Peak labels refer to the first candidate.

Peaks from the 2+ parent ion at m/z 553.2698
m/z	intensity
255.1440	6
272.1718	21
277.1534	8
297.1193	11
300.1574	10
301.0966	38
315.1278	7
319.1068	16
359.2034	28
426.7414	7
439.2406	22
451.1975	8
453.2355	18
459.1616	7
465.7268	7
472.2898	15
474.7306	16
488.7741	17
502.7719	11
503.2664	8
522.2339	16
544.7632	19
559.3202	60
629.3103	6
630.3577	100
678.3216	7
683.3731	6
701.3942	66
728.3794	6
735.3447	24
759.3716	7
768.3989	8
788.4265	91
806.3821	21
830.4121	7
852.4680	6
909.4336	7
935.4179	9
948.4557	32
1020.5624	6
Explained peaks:
m/z 451.1975: y4
m/z 522.2339: y5
m/z 678.3216: y7
m/z 735.3447: y8
m/z 806.3821: y9
m/z 935.4179: y10
m/z 300.1574: b3
Ranked matches:
1. GLEAGGVASC(cam)GK - fairly confident
PTMs: carbamidomethylation on C10
Precursor error: +1.5 ppm
Intensity explained: 12%
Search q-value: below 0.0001
Protein match: Glycosyl hyrolase, family 3 (MXAN_6621, Q1CXY4)
Taxon: Myxococcus xanthus
Observed mass: 1104.525 Da

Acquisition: The sample comes from Myxococcus xanthus DK 1622. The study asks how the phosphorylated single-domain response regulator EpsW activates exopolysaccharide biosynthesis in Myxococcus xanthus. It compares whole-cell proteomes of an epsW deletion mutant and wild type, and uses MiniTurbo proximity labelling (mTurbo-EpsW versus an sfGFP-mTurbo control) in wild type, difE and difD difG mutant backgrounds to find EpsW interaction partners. Sample conditions: strain: DK1622 background; material: cells. Cleaved with trypsin. Fragmentation: HCD; instrument: Orbitrap Exploris 480.